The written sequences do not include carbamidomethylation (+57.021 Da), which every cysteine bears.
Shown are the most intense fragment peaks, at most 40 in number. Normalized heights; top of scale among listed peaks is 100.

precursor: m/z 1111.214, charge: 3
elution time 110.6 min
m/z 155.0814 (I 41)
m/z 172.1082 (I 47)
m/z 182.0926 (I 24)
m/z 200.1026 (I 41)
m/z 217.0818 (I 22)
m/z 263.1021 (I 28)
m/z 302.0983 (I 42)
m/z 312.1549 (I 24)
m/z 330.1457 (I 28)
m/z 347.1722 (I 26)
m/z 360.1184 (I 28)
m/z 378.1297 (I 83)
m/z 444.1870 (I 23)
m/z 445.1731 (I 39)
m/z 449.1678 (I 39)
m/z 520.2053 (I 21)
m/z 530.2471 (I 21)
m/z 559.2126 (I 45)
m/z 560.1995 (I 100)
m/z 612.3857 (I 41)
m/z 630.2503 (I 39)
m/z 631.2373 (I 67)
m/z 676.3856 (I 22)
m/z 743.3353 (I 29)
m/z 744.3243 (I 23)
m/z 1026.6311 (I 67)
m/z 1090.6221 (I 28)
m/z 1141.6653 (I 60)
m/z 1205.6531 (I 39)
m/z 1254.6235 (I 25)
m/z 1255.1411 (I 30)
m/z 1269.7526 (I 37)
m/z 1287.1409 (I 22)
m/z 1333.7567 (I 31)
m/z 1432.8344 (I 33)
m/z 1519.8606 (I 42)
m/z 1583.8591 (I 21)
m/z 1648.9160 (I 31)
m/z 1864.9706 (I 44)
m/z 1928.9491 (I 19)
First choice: QAFDDAIAELDTLSEESYKDSTLIM[Oxidation]QLLR
Est. probability: 90%
Calculated mass: 3330.6177 Da; Cleavages seen: 8 of 28; Source protein: DNA damage checkpoint protein rad24 (MMYC01_205052, A0A175W2D6); Position in protein: 205-233; Stretches of unproven order: Q1-A2, D4-L13, S14-E16, S17-Y18, S21-I24, M25-R29
Matched peaks:
676.39 → y5+
1090.62 → y9+
1205.65 → y10+
1333.76 → y11+
1583.86 → y13+
1928.95 → y16+
200.10 → b2+
347.17 → b3+
612.39 → y5-CH4SO+
1026.63 → y9-CH4SO+
1141.67 → y10-CH4SO+
1269.75 → y11-CH4SO+
1864.97 → y16-CH4SO+
182.09 → b2-H2O+
330.15 → b3-NH3+
444.19 → b4-H2O+
445.17 → b4-NH3+
559.21 → b5-H2O+
560.20 → b5-NH3+
630.25 → b6-H2O+
631.24 → b6-NH3+
743.34 → b7-H2O+
744.32 → b7-NH3+
172.11 → a2+
217.08 → internal DT
263.10 → internal FD
302.10 → internal DDA
378.13 → internal FDD
449.17 → internal AFDD

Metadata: The sample comes from Madurella mycetomatis. Sample details: strain: MM55; material: mycelia; treatment: iron limitation; time: 7 days; medium: iron-deplete yeast nitrogen base with glucose and glutamine, pH 6.5; extract: SDS lysate, FASP tryptic digest. For digestion, trypsin was used. The spectra come from Q Exactive, and fragmentation was by HCD.